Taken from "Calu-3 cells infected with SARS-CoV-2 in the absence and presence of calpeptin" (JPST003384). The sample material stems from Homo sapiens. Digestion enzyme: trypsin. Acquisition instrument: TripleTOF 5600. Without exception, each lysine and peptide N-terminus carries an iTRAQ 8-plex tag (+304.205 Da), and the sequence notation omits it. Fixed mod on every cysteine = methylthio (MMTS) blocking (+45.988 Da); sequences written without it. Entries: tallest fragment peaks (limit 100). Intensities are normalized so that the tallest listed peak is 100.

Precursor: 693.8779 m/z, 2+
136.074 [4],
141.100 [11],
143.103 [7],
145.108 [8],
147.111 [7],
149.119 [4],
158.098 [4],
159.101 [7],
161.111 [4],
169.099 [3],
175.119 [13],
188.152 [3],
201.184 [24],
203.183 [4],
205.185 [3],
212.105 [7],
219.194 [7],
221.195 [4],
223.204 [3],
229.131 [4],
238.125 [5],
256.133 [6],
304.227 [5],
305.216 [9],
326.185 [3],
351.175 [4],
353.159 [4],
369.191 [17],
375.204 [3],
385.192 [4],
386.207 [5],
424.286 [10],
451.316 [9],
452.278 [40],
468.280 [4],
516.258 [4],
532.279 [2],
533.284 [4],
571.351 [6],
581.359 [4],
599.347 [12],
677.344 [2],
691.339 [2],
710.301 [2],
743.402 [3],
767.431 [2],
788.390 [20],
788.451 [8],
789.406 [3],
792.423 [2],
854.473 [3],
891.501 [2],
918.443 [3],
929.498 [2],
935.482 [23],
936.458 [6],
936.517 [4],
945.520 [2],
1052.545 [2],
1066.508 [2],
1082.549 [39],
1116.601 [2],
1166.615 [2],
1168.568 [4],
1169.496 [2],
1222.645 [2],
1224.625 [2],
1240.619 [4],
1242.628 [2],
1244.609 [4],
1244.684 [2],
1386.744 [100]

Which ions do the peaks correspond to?
175.119 y1 | 386.207 y3 | 533.284 y4 | 691.339 y6 | 788.390 y7 | 935.482 y8 | 452.278 b1 | 599.347 b2 | 767.431 b4 | 854.473 b5 | 369.191 y3-NH3 | 516.258 y4-NH3 | 918.443 y8-NH3 | 424.286 a1 | 571.351 a2 | 1386.744 precursor

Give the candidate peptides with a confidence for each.
#1 FFPASFPNR [0.99]

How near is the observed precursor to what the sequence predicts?
Against the calculated m/z of 693.8772, the error is +1.0 ppm.